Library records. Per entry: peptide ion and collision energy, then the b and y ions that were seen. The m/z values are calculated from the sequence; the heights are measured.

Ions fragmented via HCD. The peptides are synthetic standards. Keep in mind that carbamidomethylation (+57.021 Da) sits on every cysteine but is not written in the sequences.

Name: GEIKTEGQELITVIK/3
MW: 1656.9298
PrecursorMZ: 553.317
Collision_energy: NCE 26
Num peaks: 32
147.113 200 y1
187.071 719 b2
260.197 240 y2
287.202 90 y5 2+
300.155 120 b3
329.674 20 b6 2+
343.744 110 y6 2+
358.185 20 b7 2+
359.265 150 y3
408.265 20 y7 2+
422.214 160 b8 2+
428.250 30 b4
460.313 709 y4
472.295 40 y8 2+
486.735 280 b9 2+
529.298 100 b5
543.277 80 b10 2+
573.397 999 y5
599.819 20 b11 2+
615.851 10 y11 2+
650.343 30 b12 2+
658.341 140 b6
679.898 270 y12 2+
686.481 629 y6
715.362 150 b7
736.440 500 y13 2+
815.524 450 y7
843.421 190 b8
972.463 280 b9
1000.604 20 y9
1085.547 60 b10
1230.694 30 y11

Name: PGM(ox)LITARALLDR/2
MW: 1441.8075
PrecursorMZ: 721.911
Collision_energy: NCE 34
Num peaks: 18
155.081 84 b2
175.119 999 y1
290.146 42 y2
302.117 155 b3
403.230 28 y3
407.748 42 y7 2+
415.201 113 b4
458.272 14 y8 2+
514.814 28 y9 2+
516.314 28 y4
520.800 14 b10 2+
528.285 28 b5
571.356 84 y10 2+
587.351 84 y5
634.855 14 b12 2+
673.385 28 y12 2+
700.370 14 b7
1268.703 127 b12

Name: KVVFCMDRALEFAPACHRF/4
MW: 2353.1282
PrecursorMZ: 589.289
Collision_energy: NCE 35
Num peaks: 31
166.086 189 y1
228.171 89 b2
230.127 33 y3 2+
310.142 67 y4 2+
322.187 78 y2
327.239 78 b3
345.661 55 y5 2+
394.187 999 y6 2+
429.706 78 y7 2+
459.246 200 y3
474.307 33 b4
503.240 11 y8 2+
518.757 22 b8 2+
554.276 111 b9 2+
610.818 155 b10 2+
619.277 378 y4
634.338 11 b5
675.339 533 b11 2+
690.314 411 y5
737.872 22 y12 2+
748.873 178 b12 2+
784.392 89 b13 2+
787.367 822 y6
795.386 11 y13 2+
858.404 67 y7
860.906 44 y14 2+
880.406 22 b7
940.921 111 y15 2+
1005.472 33 y8
1014.456 111 y16 2+
1134.515 11 y9

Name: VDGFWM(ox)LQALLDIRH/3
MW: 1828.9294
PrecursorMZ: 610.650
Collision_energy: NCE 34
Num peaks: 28
156.077 260 y1
213.135 20 y3 2+
215.103 390 b2
272.124 280 b3
312.178 190 y2
327.190 50 y5 2+
383.732 30 y6 2+
419.193 40 b4
425.262 999 y3
483.280 20 y8 2+
539.822 40 y9 2+
540.289 559 y4
605.272 50 b5
613.340 80 y10 2+
653.373 599 y5
706.379 110 y11 2+
752.307 120 b6
766.457 400 y6
779.914 20 y12 2+
808.424 40 y13 2+
837.494 699 y7
865.391 30 b7
865.938 40 y14 2+
965.553 380 y8
993.450 30 b8
1064.487 30 b9
1078.637 350 y9
1225.672 90 y10

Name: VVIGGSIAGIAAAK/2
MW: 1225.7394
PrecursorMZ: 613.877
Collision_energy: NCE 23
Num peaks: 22
147.113 30 y1
199.144 779 b2
218.150 40 y2
289.187 40 y3
312.228 180 b3
360.224 70 y4
369.250 80 b4
426.271 30 b5
473.308 10 y5
513.303 40 b6
514.809 999 y12 2+
530.330 150 y6
564.343 60 y13 2+
601.367 210 y7
626.387 30 b7
697.424 30 b8
714.451 70 y8
801.483 60 y9
858.504 140 y10
867.530 10 b10
915.526 440 y11
1028.610 420 y12

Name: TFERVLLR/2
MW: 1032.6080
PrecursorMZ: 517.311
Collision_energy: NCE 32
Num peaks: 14
175.119 999 y1
249.123 190 b2
288.203 110 y2
328.732 340 y5 2+
373.713 20 b6 2+
378.166 20 b3
393.253 60 y6 2+
401.287 120 y3
466.787 50 y7 2+
500.355 190 y4
534.267 90 b4
633.336 90 b5
746.420 260 b6
859.504 390 b7

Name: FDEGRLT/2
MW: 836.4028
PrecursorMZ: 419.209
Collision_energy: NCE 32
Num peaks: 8
120.066 60 y1
233.150 30 y2
263.103 150 b2
389.251 20 y3
446.272 400 y4
575.315 869 y5
605.268 30 b5
690.342 999 y6

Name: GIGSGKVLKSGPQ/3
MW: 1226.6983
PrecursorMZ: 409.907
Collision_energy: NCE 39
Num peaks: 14
147.076 210 y1
171.113 280 b2
228.134 30 b3
244.129 999 y2
301.151 320 y3
388.183 190 y4
428.766 20 y8 2+
500.793 10 y10 2+
516.278 390 y5
529.304 30 y11 2+
629.362 330 y6
728.430 170 y7
856.525 10 y8
913.547 20 y9

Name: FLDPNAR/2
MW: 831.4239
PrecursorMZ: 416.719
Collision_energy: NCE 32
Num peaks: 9
175.119 40 y1
229.130 30 y4 2+
246.156 10 y2
261.160 60 b2
360.199 20 y3
376.187 20 b3
457.252 999 y4
572.279 250 y5
685.363 80 y6

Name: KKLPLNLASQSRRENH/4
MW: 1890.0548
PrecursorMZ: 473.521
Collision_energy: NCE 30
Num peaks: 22
129.102 90 b2 2+
156.077 40 y1
234.171 30 b4 2+
290.713 40 b5 2+
347.734 30 b6 2+
362.180 30 y9 3+
370.281 50 b3
399.874 70 y10 3+
404.276 40 b7 2+
437.889 30 y11 3+
463.731 10 y7 2+
507.247 400 y8 2+
507.934 100 y13 3+
542.766 999 y9 2+
545.629 60 y14 3+
580.418 50 b5
588.327 90 y15 3+
599.308 559 y10 2+
656.329 529 y11 2+
694.461 40 b6
712.871 40 y12 2+
761.398 100 y13 2+

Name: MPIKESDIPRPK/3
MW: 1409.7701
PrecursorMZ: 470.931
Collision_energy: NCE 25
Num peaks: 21
147.113 20 y1
229.101 20 b2
244.166 20 y2
249.163 130 y4 2+
305.705 140 y5 2+
342.185 20 b3
400.267 10 y3
401.194 90 b7 2+
457.736 40 b8 2+
497.319 569 y4
535.304 140 y9 2+
591.846 150 y10 2+
610.404 50 y5
640.372 999 y11 2+
686.354 10 b6
725.430 20 y6
801.381 210 b7
812.462 20 y7
914.465 30 b8
941.505 40 y8
1069.600 20 y9

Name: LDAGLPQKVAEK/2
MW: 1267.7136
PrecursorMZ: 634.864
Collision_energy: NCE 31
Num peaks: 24
147.113 90 y1
229.118 190 b2
276.155 50 y2
300.155 40 b3
347.193 70 y3
357.177 360 b4
400.237 180 y7 2+
446.261 50 y4
456.779 30 y8 2+
470.261 120 b5
485.290 60 y9 2+
520.809 460 y10 2+
574.356 40 y5
578.322 170 y11 2+
702.414 20 y6
799.467 999 y7
823.467 10 b8
912.551 50 y8
922.536 30 b9
969.573 90 y9
993.573 40 b10
1040.610 80 y10
1122.615 40 b11
1155.637 30 y11

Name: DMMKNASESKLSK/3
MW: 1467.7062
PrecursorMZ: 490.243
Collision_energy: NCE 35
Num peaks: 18
147.113 999 y1
234.145 280 y2
247.075 260 b2
281.682 190 y5 2+
347.229 230 y3
378.115 40 b3
389.719 70 y7 2+
425.237 60 y8 2+
482.259 60 y9 2+
506.210 50 b4
546.306 350 y10 2+
611.827 430 y11 2+
620.253 120 b5
691.290 80 b6
691.398 160 y6
778.430 170 y7
849.468 100 y8
963.511 200 y9

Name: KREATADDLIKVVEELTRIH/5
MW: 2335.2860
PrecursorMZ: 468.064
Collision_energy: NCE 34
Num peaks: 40
156.077 999 y1
207.627 41 b3 2+
263.658 55 y4 2+
269.161 96 y2
320.200 151 y5 2+
329.188 68 b6 2+
384.722 68 y6 2+
386.701 151 b7 2+
408.575 96 y10 3+
425.262 192 y3
444.215 671 b8 2+
446.270 41 y11 3+
447.589 27 b12 3+
449.243 151 y7 2+
483.964 68 y12 3+
485.283 41 b4
498.777 233 y8 2+
500.757 246 b9 2+
522.307 96 y13 3+
526.310 752 y4
548.311 219 y9 2+
557.299 137 b10 2+
560.649 68 y14 3+
584.328 41 y15 3+
586.331 68 b5
612.359 383 y10 2+
621.346 41 b11 2+
639.394 342 y5
668.901 96 y11 2+
670.880 96 b12 2+
768.436 356 y6
772.395 55 b7
782.956 41 y13 2+
840.470 96 y14 2+
887.422 274 b8
897.479 438 y7
996.547 192 y8
1000.506 178 b9
1095.616 82 y9
1113.590 82 b10